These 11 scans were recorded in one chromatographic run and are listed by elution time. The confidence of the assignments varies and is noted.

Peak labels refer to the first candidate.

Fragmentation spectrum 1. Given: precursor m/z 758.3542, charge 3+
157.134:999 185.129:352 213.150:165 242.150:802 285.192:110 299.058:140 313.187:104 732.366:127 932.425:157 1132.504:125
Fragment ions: y6 (732.366), y8 +AE (932.425), y10 +AE (1132.504), b2 +AI (185.129), b3 +G (242.150), b4 +A (313.187), a2 (157.134), a4 (285.192)
Candidates, best first:
* AIGAPGHEEHAAAEAEDVNQEK 90%
Molecular formula: C94H145N29O37 | Calculated monoisotopic mass: 2272.0356 Da | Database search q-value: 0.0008 | Termini: one end was not made by the enzyme

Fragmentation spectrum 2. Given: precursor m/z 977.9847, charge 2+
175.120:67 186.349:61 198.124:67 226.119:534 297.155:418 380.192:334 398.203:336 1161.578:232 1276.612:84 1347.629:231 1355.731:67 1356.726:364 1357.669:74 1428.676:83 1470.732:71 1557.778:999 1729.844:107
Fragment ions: y1 +R (175.120), y10 (1161.578), y11 +D (1276.612), y12 +A (1347.629), y14 +PI (1557.778), y16 +AT (1729.844), b2 +PQ (226.119), b3 +A (297.155), b4 +T (398.203), b4-H2O (380.192), a2 (198.124)
Candidates, best first:
* PQATPIADTAQDLELSER 90%
Molecular formula: C82H135N23O32 | Calculated monoisotopic mass: 1953.9643 Da | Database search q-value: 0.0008 | Termini: one end was not made by the enzyme

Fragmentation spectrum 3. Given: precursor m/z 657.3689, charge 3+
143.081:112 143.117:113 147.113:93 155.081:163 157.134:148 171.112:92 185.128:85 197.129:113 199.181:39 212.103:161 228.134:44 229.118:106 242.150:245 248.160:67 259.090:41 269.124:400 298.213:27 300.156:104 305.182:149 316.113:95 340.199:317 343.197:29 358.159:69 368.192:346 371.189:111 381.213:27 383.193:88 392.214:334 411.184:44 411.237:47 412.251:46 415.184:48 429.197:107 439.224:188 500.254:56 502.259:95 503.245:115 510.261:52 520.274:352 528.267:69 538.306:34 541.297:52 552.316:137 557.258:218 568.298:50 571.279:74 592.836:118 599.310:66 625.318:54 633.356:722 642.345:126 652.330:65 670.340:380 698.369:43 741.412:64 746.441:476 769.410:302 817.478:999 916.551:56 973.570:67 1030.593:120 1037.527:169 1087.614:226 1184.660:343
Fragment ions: y10 (1087.614), y18^3+ (633.356), b3 +ADL (300.156), b5 +VE (528.267), b6 +A (599.310), b7 +V (698.369), b4-H2O (381.213), b5-H2O (510.261)
Candidates, best first:
* ADLVEAVIALASIALEQSR with an M+1 precursor 25%

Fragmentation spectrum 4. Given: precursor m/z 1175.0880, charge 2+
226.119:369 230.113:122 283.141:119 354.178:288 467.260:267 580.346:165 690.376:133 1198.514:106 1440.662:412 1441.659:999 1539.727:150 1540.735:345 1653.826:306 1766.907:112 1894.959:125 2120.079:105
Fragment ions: y6 (690.376), y10 (1198.514), y13 +GSV (1441.659), y14 +V (1540.735), y15 +L (1653.826), y16 +L (1766.907), y18 +GA (1894.959), y20 +PQ (2120.079), b2 +TQ (230.113), internal QP (226.119), internal PQG (283.141)
Candidates, best first:
* TQPQGALLVGSVN[+0.9840]YDDAETTIR 70%

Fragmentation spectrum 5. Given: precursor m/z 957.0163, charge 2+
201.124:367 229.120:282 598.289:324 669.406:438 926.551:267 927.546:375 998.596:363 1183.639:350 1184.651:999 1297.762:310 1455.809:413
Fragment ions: y7 (669.406), y10 +GTV (926.551), y13 +DAA (1183.639), b2 +DI (229.120), b7-H2O (598.289), a2 (201.124), y13 isotope (1184.651)
Candidates, best first:
* DIAGTGTIDAAGTVGPIGGIR with an M+1 precursor 60%

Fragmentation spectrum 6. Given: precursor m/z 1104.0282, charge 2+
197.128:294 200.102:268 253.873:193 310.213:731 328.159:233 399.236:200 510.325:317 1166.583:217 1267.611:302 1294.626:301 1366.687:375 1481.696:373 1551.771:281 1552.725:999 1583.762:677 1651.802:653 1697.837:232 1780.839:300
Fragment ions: -
Candidates, best first: unidentified

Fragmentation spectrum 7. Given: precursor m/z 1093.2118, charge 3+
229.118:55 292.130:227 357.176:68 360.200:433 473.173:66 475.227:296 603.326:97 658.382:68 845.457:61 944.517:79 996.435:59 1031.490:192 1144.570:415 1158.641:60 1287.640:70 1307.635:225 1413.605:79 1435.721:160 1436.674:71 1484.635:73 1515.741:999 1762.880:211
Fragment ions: y3 +GQR (360.200), y4 +N[+0.9840] (475.227), y5 +K (603.326), y7 +EI (845.457), y8 +V (944.517), y11 +EDV (1287.640), y13 +PM (1515.741), b6 (658.382), b9 +EDE (1031.490), b10 +I (1144.570), b11 +Y (1307.635), b12 +Q (1435.721), b15 +VEV (1762.880), internal EV (229.118), internal YQ (292.130), internal QVE (357.176), internal PMED (473.173)
Candidates, best first:
* KSTLEVEDEIYQVEVPMEDVVEIKN[+0.9840]GQR 90%
Molecular formula: C141H229N35O52S | Calculated monoisotopic mass: 3276.6072 Da | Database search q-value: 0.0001

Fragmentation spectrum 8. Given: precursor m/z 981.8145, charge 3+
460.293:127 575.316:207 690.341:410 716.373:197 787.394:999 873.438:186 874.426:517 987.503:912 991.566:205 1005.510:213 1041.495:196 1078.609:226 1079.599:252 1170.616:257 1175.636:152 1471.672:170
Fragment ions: y4 (460.293), y5 +D (575.316), y6 +N[+0.9840] (690.341), y7 +P (787.394), y8 +S (874.426), y9 +L (987.503), b6 (716.373), b9 +TST (1005.510), b13 (1471.672)
Candidates, best first:
* RMDSLLTSTYSSETLDGVLSPN[+0.9840]DTLAR 45%
* RMDSILTSTYSSETLDGVLSPN[+0.9840]DTLAR 45%

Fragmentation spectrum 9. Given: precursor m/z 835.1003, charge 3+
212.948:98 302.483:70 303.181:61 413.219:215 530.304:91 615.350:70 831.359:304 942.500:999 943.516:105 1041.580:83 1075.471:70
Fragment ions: y3 +AGR (303.181), y5 +VQ (530.304), y9 (942.500), y10 +V (1041.580), internal PFVSAI (615.350)
Candidates, best first:
* AGENEVM[+15.9949]VPFVSAIVPTVDVQAGR with an M+2 precursor 60%

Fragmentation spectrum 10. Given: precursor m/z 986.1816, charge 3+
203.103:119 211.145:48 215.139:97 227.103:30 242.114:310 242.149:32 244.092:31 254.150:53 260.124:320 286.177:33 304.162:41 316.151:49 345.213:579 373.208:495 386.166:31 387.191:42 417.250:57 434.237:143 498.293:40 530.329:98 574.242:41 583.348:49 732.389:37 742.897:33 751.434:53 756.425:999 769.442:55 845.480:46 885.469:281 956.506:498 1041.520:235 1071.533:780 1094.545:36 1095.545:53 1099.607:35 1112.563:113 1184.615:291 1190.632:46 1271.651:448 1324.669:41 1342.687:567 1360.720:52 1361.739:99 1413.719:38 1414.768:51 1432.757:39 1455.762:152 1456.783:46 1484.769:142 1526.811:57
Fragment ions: -
Candidates, best first: unidentified

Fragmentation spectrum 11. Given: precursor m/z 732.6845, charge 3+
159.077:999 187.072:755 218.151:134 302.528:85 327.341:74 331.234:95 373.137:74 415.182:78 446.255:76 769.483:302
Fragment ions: -
Candidates, best first: unidentified

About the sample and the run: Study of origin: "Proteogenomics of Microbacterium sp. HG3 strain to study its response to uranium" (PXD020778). This one is from Microbacterium sp. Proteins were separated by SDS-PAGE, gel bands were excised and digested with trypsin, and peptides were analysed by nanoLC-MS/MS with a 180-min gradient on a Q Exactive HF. The sample: strain: HG3. Proteins were digested with trypsin. Data acquired on Q Exactive HF.